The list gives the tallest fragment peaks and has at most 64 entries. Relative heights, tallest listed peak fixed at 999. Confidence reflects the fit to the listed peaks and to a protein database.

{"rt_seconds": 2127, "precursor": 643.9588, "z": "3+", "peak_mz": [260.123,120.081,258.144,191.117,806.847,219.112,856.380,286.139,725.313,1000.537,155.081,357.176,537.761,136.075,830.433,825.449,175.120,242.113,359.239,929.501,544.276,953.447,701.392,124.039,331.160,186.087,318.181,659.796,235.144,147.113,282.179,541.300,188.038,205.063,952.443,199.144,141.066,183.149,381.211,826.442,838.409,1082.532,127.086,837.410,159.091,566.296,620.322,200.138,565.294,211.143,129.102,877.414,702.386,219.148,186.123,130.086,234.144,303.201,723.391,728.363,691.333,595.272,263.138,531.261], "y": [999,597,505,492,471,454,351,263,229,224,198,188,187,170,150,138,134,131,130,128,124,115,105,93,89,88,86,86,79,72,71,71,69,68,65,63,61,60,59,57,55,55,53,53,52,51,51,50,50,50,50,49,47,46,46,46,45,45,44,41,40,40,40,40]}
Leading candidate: AFVYMEDERDAEDAIR 0.99
Chemical formula: C82H124N22O30S | Mass error: -1.5 ppm | Backbone bonds with an ion: 8 of 15 | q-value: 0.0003 | Neutral mass: 1928.855 Da | Specificity: one end was not made by the enzyme | Residues the ladder does not order: A1-F2, E8-D13, A14-I15
Ion assignments: 175.120 [y1], 359.239 [y3], 537.761 [y9(2+)], 595.272 [y10(2+)], 659.796 [y11(2+)], 725.313 [y12(2+)], 806.847 [y13(2+)], 856.380 [y14(2+)], 219.112 [b2], 318.181 [b3], 191.117 [a2], 120.081 [imm F], 136.075 [imm Y]

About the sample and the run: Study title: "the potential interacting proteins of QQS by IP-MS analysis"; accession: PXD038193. The biological source of the sample is Arabidopsis thaliana. Conditions of this sample: material: anthers; time: flower stage 12-15; genotype: wild type; extract: anti-FLAG immunoprecipitation. Enzyme used for proteolysis: trypsin. Spectra from LTQ, fragmentation method HCD.